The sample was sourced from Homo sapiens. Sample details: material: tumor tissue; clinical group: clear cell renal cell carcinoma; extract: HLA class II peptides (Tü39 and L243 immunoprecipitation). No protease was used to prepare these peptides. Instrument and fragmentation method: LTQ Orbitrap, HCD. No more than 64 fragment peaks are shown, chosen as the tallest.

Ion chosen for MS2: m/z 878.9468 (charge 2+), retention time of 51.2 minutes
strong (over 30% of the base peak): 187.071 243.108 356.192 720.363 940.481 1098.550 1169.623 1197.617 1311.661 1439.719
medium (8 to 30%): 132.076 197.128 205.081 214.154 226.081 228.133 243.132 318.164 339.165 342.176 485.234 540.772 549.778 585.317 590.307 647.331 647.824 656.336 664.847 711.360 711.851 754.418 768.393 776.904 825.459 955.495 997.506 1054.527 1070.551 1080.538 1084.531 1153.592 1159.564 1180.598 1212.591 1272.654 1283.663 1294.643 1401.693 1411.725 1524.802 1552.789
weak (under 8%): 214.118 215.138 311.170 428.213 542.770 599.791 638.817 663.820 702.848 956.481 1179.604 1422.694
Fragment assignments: 205.081 is y2 +EG, 318.164 is y3 +I, 1159.564 is y11, 1272.654 is y12 +L, 1401.693 is y13 +E, 228.133 is b2 +LN, 356.192 is b3 +Q, 485.234 is b4 +E, 754.418 is b6 +LR, 825.459 is b7 +A, 940.481 is b8 +D, 997.506 is b9 +G, 1098.550 is b10 +T, 549.778 is b10^2+, 1197.617 is b11 +V, 1311.661 is b12 +N, 656.336 is b12^2+, 1439.719 is b13 +Q, 720.363 is b13^2+, 1552.789 is b14 +I, 776.904 is b14^2+, 187.071 is y2-H2O, 428.213 is y4-H2O, 339.165 is b3-NH3, 1080.538 is b10-H2O, 540.772 is b10-H2O^2+, 1179.604 is b11-H2O, 1180.598 is b11-NH3, 590.307 is b11-H2O^2+, 1294.643 is b12-NH3, 647.331 is b12-H2O^2+, 647.824 is b12-NH3^2+, 1422.694 is b13-NH3, 711.360 is b13-H2O^2+, 711.851 is b13-NH3^2+, 768.393 is b14-NH3^2+, 1070.551 is a10, 1169.623 is a11, 1283.663 is a12, 1411.725 is a13, 1524.802 is a14, 214.118 is internal VN, 215.138 is internal EL-CO, 243.108 is internal NQ, 243.132 is internal EL, 342.176 is internal VNQ
Candidates: {"LNQELRADGTVNQIEG": "99%"}
Formula: C72H121N23O28
Matched intensity: 85%
Bond coverage: 13 of 15
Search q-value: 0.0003
Species: Homo sapiens